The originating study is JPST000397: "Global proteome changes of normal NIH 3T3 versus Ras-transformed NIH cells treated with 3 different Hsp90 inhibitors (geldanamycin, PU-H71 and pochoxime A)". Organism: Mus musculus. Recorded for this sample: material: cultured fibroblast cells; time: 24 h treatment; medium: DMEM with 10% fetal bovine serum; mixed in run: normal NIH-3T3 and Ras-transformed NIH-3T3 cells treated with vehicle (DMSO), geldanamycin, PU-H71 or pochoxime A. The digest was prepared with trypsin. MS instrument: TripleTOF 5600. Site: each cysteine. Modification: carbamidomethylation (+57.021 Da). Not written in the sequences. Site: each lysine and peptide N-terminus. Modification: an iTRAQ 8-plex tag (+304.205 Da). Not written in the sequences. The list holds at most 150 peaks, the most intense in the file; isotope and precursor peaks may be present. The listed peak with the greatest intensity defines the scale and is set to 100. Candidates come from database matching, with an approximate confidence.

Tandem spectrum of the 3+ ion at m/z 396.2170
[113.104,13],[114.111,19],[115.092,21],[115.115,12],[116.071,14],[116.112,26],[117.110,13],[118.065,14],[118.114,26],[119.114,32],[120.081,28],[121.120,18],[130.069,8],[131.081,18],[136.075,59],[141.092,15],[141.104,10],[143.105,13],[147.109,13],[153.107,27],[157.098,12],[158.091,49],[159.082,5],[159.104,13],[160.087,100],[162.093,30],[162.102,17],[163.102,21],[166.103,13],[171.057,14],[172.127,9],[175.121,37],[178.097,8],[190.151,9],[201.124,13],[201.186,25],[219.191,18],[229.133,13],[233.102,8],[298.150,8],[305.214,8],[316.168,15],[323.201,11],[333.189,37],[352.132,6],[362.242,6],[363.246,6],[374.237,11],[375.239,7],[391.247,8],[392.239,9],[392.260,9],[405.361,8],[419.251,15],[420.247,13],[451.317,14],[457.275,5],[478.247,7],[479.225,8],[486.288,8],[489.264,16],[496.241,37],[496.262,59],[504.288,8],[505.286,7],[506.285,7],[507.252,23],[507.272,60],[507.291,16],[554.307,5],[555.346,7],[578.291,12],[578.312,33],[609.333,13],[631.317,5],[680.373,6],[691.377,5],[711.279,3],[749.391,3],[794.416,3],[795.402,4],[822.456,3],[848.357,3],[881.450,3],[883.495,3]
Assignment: SDAIYSAR, 99%
Monoisotopic mass: 1185.6297 Da
Matched intensity: 39%
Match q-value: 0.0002
Source protein: Prolow-density lipoprotein receptor-related protein 1 (Lrp1, Q91ZX7)
Location: 1456-1463
Taxon: Mus musculus
Precursor neutral mass: 1185.629 Da
Residues whose order the peaks leave open: I4-Y5, S6-A7
Identified fragments:
507.27	b2+
136.08	imm. Y
158.09	y1-NH3+
333.19	y3+
175.12	y1+
578.31	b3+
119.11	tag reporter
116.11	tag reporter
118.11	tag reporter
114.11	tag reporter
121.12	tag reporter
489.26	b2-H2O+
316.17	y3-NH3+
117.11	tag reporter
609.33	y5+
113.10	tag reporter
229.13	y2-NH3+
115.12	tag reporter
392.24	b1+
305.21	tag ion
479.23	y4-NH3+
478.25	y4-H2O+
680.37	y6+
795.40	y7+